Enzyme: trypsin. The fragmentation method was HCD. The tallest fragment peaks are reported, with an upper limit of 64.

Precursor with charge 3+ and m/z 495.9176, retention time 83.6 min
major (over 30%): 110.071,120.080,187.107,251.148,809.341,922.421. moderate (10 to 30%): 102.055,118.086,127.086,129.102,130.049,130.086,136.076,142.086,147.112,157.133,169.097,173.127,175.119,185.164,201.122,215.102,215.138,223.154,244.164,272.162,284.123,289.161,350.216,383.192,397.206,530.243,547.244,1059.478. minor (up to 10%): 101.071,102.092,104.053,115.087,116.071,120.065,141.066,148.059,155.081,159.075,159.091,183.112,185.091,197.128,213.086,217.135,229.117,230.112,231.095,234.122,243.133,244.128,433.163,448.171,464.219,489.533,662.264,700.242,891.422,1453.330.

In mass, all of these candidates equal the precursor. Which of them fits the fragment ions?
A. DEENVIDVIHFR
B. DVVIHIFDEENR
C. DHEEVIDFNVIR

Answer: B
The counts of b and y ions that match are 1 for A, 9 for B and 1 for C.

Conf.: 0.99
Fragment ions:
* 187.107 = a2
* 110.071 = immonium H
* 809.341 = y6
* 922.421 = y7
* 120.080 = immonium F
* 102.055 = immonium E
* 350.216 = int(VIH)
* 215.102 = b2
* 530.243 = y8++
* 1059.478 = y8
* 289.161 = y2
* 175.119 = y1
* 547.244 = y4
* 662.264 = y5